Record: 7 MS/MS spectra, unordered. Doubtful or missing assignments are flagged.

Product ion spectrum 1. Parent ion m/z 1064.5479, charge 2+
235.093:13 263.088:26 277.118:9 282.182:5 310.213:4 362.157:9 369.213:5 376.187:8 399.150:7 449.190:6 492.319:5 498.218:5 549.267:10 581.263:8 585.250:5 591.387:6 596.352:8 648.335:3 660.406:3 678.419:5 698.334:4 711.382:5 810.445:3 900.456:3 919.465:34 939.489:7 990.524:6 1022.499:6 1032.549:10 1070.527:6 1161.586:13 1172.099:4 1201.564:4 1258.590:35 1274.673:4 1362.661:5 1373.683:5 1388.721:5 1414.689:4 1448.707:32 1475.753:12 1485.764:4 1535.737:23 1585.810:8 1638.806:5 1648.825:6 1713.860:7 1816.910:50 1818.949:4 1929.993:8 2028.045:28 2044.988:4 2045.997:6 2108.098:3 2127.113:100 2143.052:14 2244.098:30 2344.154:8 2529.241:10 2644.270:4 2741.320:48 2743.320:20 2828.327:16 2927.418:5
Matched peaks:
581.263  y4
919.465  y7
1032.549  y8
1161.586  y9
1274.673  y10
1388.721  y11
1475.753  y12
1638.806  y13
990.524  y16++
277.118  b2
376.187  b3
Sequence: FEVLYSNLELPQINYER isolated at M+1
Confidence: very likely

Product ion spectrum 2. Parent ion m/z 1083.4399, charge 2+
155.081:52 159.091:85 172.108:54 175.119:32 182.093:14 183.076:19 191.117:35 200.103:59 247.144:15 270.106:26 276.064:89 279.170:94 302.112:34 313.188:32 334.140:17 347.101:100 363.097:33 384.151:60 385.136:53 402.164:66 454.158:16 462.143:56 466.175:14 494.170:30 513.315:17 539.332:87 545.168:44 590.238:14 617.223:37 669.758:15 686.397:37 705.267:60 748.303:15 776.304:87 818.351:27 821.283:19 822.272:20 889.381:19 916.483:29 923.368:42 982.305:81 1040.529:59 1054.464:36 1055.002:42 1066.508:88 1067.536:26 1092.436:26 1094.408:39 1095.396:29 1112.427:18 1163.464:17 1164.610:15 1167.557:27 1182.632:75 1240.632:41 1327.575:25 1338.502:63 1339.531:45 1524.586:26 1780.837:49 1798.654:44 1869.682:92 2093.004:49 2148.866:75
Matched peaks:
279.170  y2
1054.464  y8
1167.557  y9
1327.575  y10
200.103  b2
402.164  b4
1112.427  b9
182.093  b2-H2O
183.076  b2-NH3
270.106  b3-NH3
384.151  b4-H2O
385.136  b4-NH3
545.168  b5-NH3
821.283  b7-H2O
822.272  b7-NH3
982.305  b8-NH3
1094.408  b9-H2O
1095.396  b9-NH3
1338.502  b11-NH3
669.758  b11-NH3++
1524.586  b12-NH3
1798.654  b14-H2O
1869.682  b15-H2O
172.108  a2
276.064  internal DC(cam)
302.112  internal DW
334.140  internal N(deam)AF
347.101  internal C(cam)N(deam)A
363.097  internal SDC(cam)
462.143  internal DWC(cam)
494.170  internal C(cam)N(deam)AF
590.238  internal KDWC(cam)
159.091  W immonium
Sequence: QASDC(cam)YNC(cam)LKDWC(cam)N(deam)AFL
Confidence: very likely

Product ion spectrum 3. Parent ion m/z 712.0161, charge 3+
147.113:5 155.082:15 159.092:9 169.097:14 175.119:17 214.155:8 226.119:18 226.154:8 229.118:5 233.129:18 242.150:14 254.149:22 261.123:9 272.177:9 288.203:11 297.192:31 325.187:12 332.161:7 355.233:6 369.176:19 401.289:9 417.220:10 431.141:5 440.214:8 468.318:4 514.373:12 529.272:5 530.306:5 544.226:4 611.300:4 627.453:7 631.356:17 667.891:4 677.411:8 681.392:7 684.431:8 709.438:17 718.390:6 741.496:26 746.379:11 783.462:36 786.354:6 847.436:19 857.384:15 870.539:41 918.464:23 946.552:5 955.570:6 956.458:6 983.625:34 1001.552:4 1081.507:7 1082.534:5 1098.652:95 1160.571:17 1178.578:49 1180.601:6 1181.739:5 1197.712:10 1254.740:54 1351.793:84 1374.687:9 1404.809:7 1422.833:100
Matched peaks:
175.119  y1
417.220  y3
530.306  y4
631.356  y5
746.379  y6
847.436  y7
918.464  y8
1178.578  y10
431.141  b4
544.226  b5
786.354  b7
857.384  b8
956.458  b9
1160.571  y10-H2O
Sequence: N(deam)GEELLEAVPYATDTIQNR
Confidence: very likely

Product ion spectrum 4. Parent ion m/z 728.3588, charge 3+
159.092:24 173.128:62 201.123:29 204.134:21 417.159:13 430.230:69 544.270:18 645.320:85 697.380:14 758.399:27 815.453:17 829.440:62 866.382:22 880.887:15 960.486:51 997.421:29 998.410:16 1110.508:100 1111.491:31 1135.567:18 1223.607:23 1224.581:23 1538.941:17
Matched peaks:
204.134  y2
430.230  y4
544.270  y5
645.320  y6
758.399  y7
829.440  y8
960.486  y9
866.382  b7
997.421  b8
1110.508  b9
1223.607  b10
159.092  W immonium
Sequence: (carb)-EGWLAEHMLIMALTNPEGK
Confidence: likely

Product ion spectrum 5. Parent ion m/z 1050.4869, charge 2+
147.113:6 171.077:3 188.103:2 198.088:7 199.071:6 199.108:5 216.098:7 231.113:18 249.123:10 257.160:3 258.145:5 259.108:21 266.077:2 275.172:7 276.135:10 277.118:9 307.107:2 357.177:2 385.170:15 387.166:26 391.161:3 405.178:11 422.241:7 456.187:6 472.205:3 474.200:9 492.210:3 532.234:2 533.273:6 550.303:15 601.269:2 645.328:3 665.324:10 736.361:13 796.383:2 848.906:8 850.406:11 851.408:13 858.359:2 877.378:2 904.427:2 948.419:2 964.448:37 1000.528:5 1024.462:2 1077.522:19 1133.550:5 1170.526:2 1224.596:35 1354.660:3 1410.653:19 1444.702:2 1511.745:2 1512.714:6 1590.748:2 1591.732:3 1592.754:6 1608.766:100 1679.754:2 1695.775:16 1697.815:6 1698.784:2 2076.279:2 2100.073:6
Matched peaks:
147.113  y1
275.172  y2
422.241  y3
550.303  y4
665.324  y5
736.361  y6
850.406  y7
964.448  y8
1077.522  y9
1224.596  y10
1410.653  y12
1608.766  y14
277.118  b2
405.178  b3
492.210  b4
257.160  y2-H2O
258.145  y2-NH3
533.273  y4-NH3
1590.748  y14-H2O
1591.732  y14-NH3
259.108  b2-H2O
387.166  b3-H2O
474.200  b4-H2O
858.359  b8-H2O
249.123  a2
188.103  internal QS-CO
198.088  internal QS-H2O
199.108  internal PT
216.098  internal QS
276.135  internal FQ
385.170  internal PTGE
391.161  internal DQF
645.328  internal PTGEFL
Sequence: EFQSPTGEFLNNADQFQK
Confidence: near certain

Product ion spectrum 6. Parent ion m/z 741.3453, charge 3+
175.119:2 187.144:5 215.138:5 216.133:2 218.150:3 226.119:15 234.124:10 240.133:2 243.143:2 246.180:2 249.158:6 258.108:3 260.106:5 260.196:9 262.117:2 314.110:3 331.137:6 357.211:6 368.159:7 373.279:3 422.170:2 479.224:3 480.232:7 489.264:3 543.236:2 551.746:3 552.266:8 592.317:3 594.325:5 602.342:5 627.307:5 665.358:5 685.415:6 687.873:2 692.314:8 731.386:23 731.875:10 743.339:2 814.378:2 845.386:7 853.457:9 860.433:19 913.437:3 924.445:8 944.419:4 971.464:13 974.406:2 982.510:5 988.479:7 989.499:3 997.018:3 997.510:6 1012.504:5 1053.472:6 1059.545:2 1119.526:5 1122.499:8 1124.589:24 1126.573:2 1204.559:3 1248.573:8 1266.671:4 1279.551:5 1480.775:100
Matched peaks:
246.180  y2
489.264  y4
602.342  y5
731.386  y6
860.433  y7
988.479  y8
1119.526  y9
1248.573  y10
216.133  b2
845.386  b7
551.746  b9++
357.211  y3-NH3
971.464  y8-NH3
543.236  b9-NH3++
Sequence: SKQNQQMQEMQEELDQVK isolated at M+1
Confidence: near certain

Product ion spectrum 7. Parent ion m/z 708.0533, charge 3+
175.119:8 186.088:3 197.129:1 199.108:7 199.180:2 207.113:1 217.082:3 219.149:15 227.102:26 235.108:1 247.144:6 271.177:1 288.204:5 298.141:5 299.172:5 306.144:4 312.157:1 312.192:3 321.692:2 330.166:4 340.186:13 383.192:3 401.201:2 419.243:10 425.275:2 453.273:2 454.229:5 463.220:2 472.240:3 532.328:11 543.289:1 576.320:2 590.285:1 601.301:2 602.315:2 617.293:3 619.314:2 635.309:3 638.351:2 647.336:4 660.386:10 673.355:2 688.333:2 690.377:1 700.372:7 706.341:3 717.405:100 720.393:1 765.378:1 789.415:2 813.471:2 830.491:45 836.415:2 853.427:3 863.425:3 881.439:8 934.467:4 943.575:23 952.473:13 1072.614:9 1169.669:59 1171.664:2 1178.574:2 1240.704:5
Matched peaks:
175.119  y1
288.204  y2
419.243  y3
532.328  y4
660.386  y5
717.405  y6
830.491  y7
943.575  y8
1072.614  y9
1169.669  y10
1240.704  y11
247.144  b2
463.220  b4
647.336  b6
881.439  b8
952.473  b9
1178.574  b11
271.177  y2-NH3
813.471  y7-NH3
700.372  b7-H2O
863.425  b8-H2O
934.467  b9-H2O
219.149  a2
186.088  internal GQ
199.108  internal PE-CO
207.113  internal AY-CO
217.082  internal SE
227.102  internal PE
235.108  internal AY
298.141  internal APE
299.172  internal LGQ
306.144  internal AAY
312.157  internal SEL-H2O
330.166  internal SEL
340.186  internal PEI
401.201  internal SELA
453.273  internal PEIL
638.351  internal PEILGQ
Sequence: FVSELAAYAPEILGQIMLR isolated at M+1
Confidence: near certain

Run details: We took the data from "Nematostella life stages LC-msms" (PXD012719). Species sampled: Nematostella vectensis. The enzyme used for digestion was trypsin. The measurements were made on Q Exactive. These are deconvoluted peaks, so an ion of higher charge, the precursor included, can appear at its 1+ m/z.